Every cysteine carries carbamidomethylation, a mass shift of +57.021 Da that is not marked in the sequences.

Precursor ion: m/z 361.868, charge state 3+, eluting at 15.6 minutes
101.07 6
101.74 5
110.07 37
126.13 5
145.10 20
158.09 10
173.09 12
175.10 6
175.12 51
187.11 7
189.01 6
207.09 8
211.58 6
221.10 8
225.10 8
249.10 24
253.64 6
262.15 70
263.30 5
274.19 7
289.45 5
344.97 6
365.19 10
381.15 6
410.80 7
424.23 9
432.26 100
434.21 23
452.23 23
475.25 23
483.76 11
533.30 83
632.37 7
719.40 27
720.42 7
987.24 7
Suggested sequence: VQHSVTASVR
Confidence: confident, 99%
Mods: none
Formula: C45H78N16O15
Share of listed intensity explained: 69%
Bonds covered: 6 of 9
Protein match: von Willebrand factor (VWF, A0A1D5R0L5)
Residues: 608-617
Protein's organism: Macaca mulatta
Precursor neutral mass: 1082.582 Da
Order not shown by the fragments: V1-H3, A7-S8
Fragment assignments:
| m/z | ion |
|---|---|
| 101.07 | Q immonium |
| 110.07 | H immonium |
| 145.10 | int. TA-CO |
| 158.09 | y1-NH3 |
| 173.09 | int. TA |
| 175.12 | y1 |
| 187.11 | int. SV |
| 207.09 | int. HS-H2O |
| 225.10 | int. HS |
| 274.19 | y2 |
| 365.19 | b3 |
| 424.23 | a4 |
| 432.26 | y4 |
| 434.21 | b4-H2O |
| 452.23 | b4 |
| 483.76 | y9-H2O^2 |
| 533.30 | y5 |
| 632.37 | y6 |
| 719.40 | y7 |

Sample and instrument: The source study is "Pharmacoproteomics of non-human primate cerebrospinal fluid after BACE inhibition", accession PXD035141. Source organism: Macaca mulatta. Experimental condition: material: cerebrospinal fluid. Cleaved with trypsin. Recorded with HCD fragmentation (instrument: Q Exactive).